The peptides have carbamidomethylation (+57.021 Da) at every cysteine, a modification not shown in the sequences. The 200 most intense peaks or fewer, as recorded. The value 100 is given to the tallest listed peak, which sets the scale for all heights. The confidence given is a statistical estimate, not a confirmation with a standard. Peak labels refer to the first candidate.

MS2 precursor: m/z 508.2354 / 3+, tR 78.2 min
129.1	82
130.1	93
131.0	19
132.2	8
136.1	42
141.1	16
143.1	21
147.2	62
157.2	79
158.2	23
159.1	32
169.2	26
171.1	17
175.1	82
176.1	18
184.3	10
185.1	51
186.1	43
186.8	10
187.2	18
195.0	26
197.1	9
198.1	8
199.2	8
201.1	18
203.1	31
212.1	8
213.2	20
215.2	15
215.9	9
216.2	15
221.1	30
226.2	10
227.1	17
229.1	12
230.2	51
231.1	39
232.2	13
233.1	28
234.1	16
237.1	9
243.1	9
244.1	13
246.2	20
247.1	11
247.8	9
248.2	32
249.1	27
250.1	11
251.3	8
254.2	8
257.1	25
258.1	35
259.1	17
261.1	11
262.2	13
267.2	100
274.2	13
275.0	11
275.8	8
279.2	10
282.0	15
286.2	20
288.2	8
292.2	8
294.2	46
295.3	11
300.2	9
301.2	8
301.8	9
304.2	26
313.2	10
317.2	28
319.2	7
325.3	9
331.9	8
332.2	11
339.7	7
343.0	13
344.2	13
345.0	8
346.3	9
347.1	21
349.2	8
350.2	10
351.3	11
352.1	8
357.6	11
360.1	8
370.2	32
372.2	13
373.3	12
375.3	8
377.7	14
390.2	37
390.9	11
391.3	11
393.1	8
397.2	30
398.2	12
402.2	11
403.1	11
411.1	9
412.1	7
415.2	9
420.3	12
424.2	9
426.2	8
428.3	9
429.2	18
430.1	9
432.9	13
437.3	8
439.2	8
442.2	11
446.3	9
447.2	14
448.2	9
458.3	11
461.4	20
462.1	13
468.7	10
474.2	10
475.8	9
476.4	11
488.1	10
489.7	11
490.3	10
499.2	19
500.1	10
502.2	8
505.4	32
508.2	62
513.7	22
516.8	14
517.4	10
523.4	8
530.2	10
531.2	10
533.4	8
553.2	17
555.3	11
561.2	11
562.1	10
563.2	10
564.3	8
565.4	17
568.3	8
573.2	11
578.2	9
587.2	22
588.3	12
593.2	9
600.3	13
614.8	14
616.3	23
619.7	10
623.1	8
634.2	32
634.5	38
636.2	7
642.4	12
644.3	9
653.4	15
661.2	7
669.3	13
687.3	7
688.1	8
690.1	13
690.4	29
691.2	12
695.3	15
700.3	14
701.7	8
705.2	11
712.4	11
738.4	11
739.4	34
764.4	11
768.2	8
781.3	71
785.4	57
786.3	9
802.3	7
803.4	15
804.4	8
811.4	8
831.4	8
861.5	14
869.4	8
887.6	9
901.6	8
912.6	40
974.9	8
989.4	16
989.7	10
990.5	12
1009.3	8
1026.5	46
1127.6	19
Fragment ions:
175.1	y1
262.2	y2
390.2	y3
505.4	y4
634.5	y5
781.3	y6
912.6	y7
1026.5	y8
513.7	y8²⁺
1127.6	y9
614.8	y10²⁺
157.2	y1-H2O
267.2	a2
Putative IDs:
- FFTTNMFEDKSR, 0.99
Modifications: none
Molecular formula: C68H99N17O21S
Backbone bonds with an ion: 10 of 11
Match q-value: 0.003
Species: Prymnesium parvum
Observed mass: 1521.684 Da
Residues the ladder does not order: none

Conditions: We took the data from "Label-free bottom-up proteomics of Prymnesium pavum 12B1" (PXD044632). Organism of origin: Prymnesium parvum. Experimental condition: strain: 12B1; material: lyophilized cell pellet; extract: tryptic peptides (urea/SDS lysate). The proteins underwent trypsin digestion. These are HCD spectra acquired on Orbitrap Fusion. Fragment masses are of low resolution, good to about 0.5 m/z.